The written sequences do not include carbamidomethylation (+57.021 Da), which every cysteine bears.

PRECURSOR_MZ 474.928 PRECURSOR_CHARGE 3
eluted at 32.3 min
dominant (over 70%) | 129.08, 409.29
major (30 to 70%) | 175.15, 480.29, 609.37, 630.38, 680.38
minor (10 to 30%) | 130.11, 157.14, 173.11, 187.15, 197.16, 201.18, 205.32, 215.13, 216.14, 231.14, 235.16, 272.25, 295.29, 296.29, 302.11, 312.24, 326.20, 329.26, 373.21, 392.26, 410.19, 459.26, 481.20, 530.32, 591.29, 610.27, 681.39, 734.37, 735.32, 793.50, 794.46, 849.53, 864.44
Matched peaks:
y1 +R	175.15
y2 +H	312.24
y3 +P	409.29
y3++	205.32
y4 +A	480.29
y5 +E	609.37
y6 +A	680.38
y7 +L	793.50
y8 +A	864.44
b3 +SKL	329.26
b6 +TEA	630.38
y3-NH3	392.26
y5-H2O	591.29
y3 isotope	410.19
y4 isotope	481.20
y5 isotope	610.27
y6 isotope	681.39
y7 isotope	794.46
Top candidate: SKLTEALAEAPHR
Reliability: very strong
Formula: C61H103N19O20; Backbone bonds with an ion: 9 of 12; From protein: Propionyl-CoA carboxylase beta chain (MSMEG_4329, A0R0B6); Protein's organism: Mycolicibacterium smegmatis; Measured neutral mass: 1421.762 Da

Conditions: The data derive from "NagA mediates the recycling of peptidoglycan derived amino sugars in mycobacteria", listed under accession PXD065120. Sample organism: Mycolicibacterium smegmatis. Sample details: material: whole cells; medium: Middlebrook 7H9; time: mid-exponential phase (OD600 0.8); genotype: wild type. Proteolysis: trypsin. The instrument used was Orbitrap Fusion. Fragment masses are of low resolution, good to about 0.5 m/z.